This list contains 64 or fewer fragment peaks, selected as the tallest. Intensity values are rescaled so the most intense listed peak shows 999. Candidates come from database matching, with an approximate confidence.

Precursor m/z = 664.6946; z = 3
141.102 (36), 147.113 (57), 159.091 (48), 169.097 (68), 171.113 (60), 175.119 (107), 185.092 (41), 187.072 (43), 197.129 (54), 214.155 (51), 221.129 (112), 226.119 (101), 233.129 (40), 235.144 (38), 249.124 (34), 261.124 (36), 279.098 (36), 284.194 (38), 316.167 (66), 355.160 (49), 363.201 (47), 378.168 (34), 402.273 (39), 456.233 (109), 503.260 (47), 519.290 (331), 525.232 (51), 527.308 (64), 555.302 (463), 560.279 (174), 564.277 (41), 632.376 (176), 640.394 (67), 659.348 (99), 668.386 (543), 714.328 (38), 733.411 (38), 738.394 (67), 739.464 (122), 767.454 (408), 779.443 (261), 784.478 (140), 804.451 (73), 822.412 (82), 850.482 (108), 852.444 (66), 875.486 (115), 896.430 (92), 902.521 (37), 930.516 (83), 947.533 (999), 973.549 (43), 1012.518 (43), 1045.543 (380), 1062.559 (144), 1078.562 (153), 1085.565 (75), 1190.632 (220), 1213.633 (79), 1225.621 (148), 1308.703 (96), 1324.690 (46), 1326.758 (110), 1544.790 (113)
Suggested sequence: RGGANVLVYDPAFIGVSTR
How sure: firm, 99%
Modified residues: none | Elemental formula: C89H142N26O26 | Theoretical neutral mass: 1991.0589 Da | Matched intensity: 65% | Bond coverage: 12 of 18 | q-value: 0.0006 | Species: Enterobacter cloacae | Measured neutral mass: 1991.062 Da | Residues whose order the peaks leave open: R1-N5, G15-V16, S17-T18
Interpreted peaks:
141.102 36 int(PA-CO)
147.113 57 none
159.091 48 none
169.097 68 int(PA)
171.113 60 int(IG)
175.119 107 y(1)
185.092 41 none
187.072 43 none
197.129 54 none
214.155 51 none
221.129 112 none
226.119 101 none
233.129 40 none
235.144 38 none
249.124 34 none
261.124 36 none
279.098 36 int(YD)
284.194 38 none
316.167 66 int(PAF)
355.160 49 none
363.201 47 y(3)
378.168 34 int(VYD)
402.273 39 none
456.233 109 b(5)
503.260 47 none
519.290 331 y(5)
525.232 51 none
527.308 64 a(6)
555.302 463 b(6)
560.279 174 none
564.277 41 none
632.376 176 y(6)
640.394 67 a(7)
659.348 99 none
668.386 543 b(7)
714.328 38 none
733.411 38 none
738.394 67 none
739.464 122 a(8)
767.454 408 b(8)
779.443 261 y(7)
784.478 140 none
804.451 73 none
822.412 82 none
850.482 108 y(8)
852.444 66 none
875.486 115 none
896.430 92 none
902.521 37 a(9)
930.516 83 b(9)
947.533 999 y(9)
973.549 43 none
1012.518 43 none
1045.543 380 b(10)
1062.559 144 y(10)
1078.562 153 none
1085.565 75 none
1190.632 220 none
1213.633 79 b(12)
1225.621 148 y(11)
1308.703 96 none
1324.690 46 y(12)
1326.758 110 none
1544.790 113 none

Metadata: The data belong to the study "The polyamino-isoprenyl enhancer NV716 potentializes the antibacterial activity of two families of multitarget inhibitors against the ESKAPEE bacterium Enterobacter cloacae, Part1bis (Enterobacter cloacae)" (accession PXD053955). Material from Enterobacter cloacae was analysed. Sample details: strain: ATCC 23355; material: cell lysate; extract: streptavidin enrichment of click-labelled proteins. The peptides result from digestion with trypsin. Acquisition was done on Q Exactive Plus. Peaks come from MaxQuant's processed lists, in which most multiply charged fragments are given as 1+.